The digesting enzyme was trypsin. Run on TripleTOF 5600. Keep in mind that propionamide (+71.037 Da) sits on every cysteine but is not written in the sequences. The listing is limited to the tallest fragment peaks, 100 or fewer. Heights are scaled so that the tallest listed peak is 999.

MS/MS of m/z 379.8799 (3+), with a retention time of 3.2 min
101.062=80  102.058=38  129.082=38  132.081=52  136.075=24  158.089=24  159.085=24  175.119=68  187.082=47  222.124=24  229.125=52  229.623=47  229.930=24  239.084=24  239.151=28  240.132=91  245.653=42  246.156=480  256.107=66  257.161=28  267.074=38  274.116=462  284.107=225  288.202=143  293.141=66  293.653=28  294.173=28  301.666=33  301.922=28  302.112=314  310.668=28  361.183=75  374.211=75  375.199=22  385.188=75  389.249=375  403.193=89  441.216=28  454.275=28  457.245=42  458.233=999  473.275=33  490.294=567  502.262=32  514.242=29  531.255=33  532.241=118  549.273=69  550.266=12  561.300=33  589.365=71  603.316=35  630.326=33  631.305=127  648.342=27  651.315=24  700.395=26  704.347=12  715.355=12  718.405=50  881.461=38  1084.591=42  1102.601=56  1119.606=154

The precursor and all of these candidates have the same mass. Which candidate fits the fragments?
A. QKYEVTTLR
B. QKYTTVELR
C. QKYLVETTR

Pick A, QKYEVTTLR.

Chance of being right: 99%
Fragment assignments: 490.29 y4, 389.25 y3, 288.20 y2, 631.31 b5-17, 532.24 b4-17, 240.13 b2-17, 403.19 b3-17, 374.21 prec-17^3+, 589.37 y5, 549.27 b4, 175.12 y1, 718.41 y6, 245.65 y4^2+, 881.46 y7, 129.08 b2^2+, 473.28 y4-17, 630.33 b5-18, 531.26 b4-18, 239.15 b2-18, 257.16 b2, 648.34 b5, 700.40 y6-18, 136.08 immonium Y, 375.20 b6^2+